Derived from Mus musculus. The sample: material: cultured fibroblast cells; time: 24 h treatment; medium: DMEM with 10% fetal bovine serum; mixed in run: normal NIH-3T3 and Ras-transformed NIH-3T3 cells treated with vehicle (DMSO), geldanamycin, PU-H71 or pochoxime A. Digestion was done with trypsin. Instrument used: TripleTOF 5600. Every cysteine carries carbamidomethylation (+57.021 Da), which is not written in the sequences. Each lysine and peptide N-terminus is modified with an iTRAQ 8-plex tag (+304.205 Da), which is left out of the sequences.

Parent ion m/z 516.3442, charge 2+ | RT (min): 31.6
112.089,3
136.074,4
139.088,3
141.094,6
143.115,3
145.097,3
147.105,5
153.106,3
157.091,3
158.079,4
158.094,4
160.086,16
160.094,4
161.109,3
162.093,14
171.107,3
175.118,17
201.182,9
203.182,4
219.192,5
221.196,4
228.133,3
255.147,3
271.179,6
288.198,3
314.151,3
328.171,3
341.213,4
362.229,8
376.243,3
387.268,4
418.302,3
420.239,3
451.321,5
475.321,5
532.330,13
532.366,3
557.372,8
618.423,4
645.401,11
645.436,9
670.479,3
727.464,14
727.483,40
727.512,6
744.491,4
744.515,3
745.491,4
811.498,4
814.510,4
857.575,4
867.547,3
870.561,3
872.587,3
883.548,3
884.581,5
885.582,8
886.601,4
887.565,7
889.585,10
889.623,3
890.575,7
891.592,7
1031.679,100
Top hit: GLGLVIR (prob. 90%)
Elemental formula: C40[13C]7H86N13[15N]O11
Monoisotopic mass: 1030.6806 Da
Precursor mass error: -6.5 ppm
Intensity explained: 39%
Cleavages seen: 6 of 6
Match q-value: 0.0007
Order not shown by the fragments: none
Peak identities: y1-NH3 at 158.09, y1 at 175.12, y2-NH3 at 271.18, y2 at 288.20, b1 at 362.23, y3 at 387.27, b2 at 475.32, b3 at 532.33, y5 at 557.37, b4 at 645.44, b5 at 744.49, b6 at 857.58, parent at 1031.68